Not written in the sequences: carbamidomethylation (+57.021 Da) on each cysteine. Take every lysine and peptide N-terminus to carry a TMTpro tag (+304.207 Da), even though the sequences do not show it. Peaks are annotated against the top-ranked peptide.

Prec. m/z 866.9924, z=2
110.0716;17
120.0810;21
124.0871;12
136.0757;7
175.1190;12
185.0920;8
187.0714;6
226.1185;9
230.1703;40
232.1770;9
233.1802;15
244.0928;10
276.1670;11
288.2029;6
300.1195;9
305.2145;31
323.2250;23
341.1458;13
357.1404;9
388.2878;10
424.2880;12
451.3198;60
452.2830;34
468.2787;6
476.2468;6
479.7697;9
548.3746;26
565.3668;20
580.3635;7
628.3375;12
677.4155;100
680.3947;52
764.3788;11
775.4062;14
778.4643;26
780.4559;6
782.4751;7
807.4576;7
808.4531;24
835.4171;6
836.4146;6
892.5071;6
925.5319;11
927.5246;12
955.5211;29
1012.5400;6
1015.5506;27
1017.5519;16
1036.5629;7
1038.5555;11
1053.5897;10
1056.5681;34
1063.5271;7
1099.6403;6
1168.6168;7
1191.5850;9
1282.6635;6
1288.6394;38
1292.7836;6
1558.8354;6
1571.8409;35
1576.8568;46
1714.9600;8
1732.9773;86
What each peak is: 120.08: Imm-F, 244.09: DQ internal, 305.21: whole tag, 424.29: a1, 451.32: y1, 452.28: b1, 565.37: b2, 580.36: y2, 677.42: y3, 680.39: b3, 778.46: y4, 780.46: a4, 808.45: b4, 925.53: y5, 927.52: a5, 955.52: b5, 1036.56: y6-NH3, 1038.56: b6-H2O, 1053.59: y6, 1056.57: b6, 1168.62: y7, 1282.66: b8, 1732.98: prec
Candidates, best first:
1) FLDQFTPEK: 99%
Molecular formula: C69[13C]14H127N13[15N]4O22 | Calculated mass: 1731.9693 Da | Bonds covered: 8 of 8 | From protein: poly(ADP-ribose) glycohydrolase (PARG, A0A9F2R6K2) | Position in protein: 236-244 | Taxon: Python bivittatus | Order not fixed by the main ion series: none

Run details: Sampled organism(s): Python bivittatus. Experimental condition: material: heart ventricle tissue; mixed: pooled feeding timepoints (TMT multiplex). Proteolysis: trypsin. Analysis was carried out on Q Exactive HF-X. Fragments with a clear isotope pattern were recalculated as singly charged ions.